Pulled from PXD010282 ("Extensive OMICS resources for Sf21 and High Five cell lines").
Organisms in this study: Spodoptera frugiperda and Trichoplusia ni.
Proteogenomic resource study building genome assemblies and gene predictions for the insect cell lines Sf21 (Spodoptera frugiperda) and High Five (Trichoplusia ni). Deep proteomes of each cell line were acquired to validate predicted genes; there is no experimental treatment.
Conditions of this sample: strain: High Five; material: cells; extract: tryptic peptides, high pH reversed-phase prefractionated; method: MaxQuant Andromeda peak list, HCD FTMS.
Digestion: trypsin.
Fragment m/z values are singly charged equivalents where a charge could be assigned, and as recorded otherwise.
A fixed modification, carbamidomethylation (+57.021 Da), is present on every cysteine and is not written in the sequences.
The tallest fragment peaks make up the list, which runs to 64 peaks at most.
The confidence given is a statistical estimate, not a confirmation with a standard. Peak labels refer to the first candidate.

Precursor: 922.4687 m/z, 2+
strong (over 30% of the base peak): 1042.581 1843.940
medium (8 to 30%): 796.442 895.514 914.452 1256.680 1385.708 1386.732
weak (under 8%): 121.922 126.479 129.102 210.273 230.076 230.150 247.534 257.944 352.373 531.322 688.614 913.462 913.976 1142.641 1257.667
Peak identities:
531.322,y5
796.442,y7 +HQ
895.514,y8 +V
1042.581,y9 +F
1256.680,y11 +DV
1385.708,y12 +E
230.076,b2 +ND
913.462,parent-H2O²⁺
1843.940,parent
230.150,int(TK)
Sequences that fit:
1. NDTKEDVFVHQTAIAR (0.90)
Modified residues: none
Theoretical neutral mass: 1842.9224 Da